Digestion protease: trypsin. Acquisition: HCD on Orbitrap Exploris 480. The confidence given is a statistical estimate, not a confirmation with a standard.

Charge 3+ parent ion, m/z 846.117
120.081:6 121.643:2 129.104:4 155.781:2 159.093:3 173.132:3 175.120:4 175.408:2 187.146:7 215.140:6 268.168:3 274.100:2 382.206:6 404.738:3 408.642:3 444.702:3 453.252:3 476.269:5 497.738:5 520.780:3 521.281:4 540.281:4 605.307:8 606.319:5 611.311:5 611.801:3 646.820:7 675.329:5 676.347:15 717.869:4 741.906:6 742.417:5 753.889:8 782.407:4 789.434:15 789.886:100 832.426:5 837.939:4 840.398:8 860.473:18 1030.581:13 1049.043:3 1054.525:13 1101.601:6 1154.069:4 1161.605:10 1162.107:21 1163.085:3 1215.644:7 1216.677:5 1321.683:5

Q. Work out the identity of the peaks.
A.
175.120: y1 +R
476.269: y4 +AMV
605.307: y5 +E
676.347: y6 +A
789.434: y7 +L
860.473: y8 +A
1030.581: y10 +GL
1101.601: y11 +A
1215.644: y12 +N
741.906: y15++ +PGI
1161.605: y22++
215.140: b2 +LT
1054.525: b9
1321.683: b12 +PGI
753.889: b14++ +NA
782.407: b15++ +G
187.146: a2
268.168: internal PGI
1162.107: y22++ iso1

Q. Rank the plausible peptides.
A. LTPEEREQAPGINAGLALAEAMVR
Probability correct: 99%